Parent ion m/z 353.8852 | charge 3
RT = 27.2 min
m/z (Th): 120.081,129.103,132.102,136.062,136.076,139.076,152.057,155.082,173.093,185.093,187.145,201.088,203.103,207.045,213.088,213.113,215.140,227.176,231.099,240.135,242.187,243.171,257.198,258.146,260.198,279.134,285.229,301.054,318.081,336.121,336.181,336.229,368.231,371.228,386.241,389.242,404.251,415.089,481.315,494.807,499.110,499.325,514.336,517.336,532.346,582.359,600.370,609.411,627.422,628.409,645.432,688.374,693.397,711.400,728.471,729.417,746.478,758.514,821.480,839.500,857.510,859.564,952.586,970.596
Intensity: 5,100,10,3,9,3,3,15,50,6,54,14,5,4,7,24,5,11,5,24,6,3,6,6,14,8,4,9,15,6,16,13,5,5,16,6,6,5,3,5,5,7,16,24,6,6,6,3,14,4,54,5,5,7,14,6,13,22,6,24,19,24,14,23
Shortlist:
* AETLKKEKL - secure
Modifications: none
Elemental formula: C47H86N12O15
Calculated mass: 1058.6336 Da
Matched intensity: 38%
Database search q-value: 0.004
Taxon: Homo sapiens
Precursor neutral mass: 1058.634 Da
Peak labels: 645.432 is y5 | 173.093 is a2 | 859.564 is y7 | 517.336 is y4 | 970.596 is y8-H2O | 758.514 is y6 | 514.336 is KKEK internal | 386.241 is KKE internal | 260.198 is y2 | 627.422 is y5-H2O | 201.088 is b2 | 132.102 is y1 | 499.325 is y4-H2O | 389.242 is y3 | 242.187 is y2-H2O | 368.231 is KKE-H2O internal | 494.807 is y8^2+ | 371.228 is y3-H2O | 628.409 is y5-NH3 | 243.171 is y2-NH3

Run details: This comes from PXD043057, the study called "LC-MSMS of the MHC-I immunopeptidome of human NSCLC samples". The sample analysed here came from Homo sapiens. Frozen tumor tissue homogenized in CHAPS lysis buffer; MHC I complexes immunoprecipitated with W6/32 antibody beads, acid-eluted, peptides desalted on C18 stage tips; label-free nanoLC-MS/MS (C18, positive mode) on Q Exactive HF or Orbitrap Exploris 480. Sample details: material: lung tumor tissue; clinical group: non-small cell lung carcinoma; extract: MHC class I immunoprecipitation (W6/32), eluted peptides. Proteolytic digestion was not part of the sample preparation.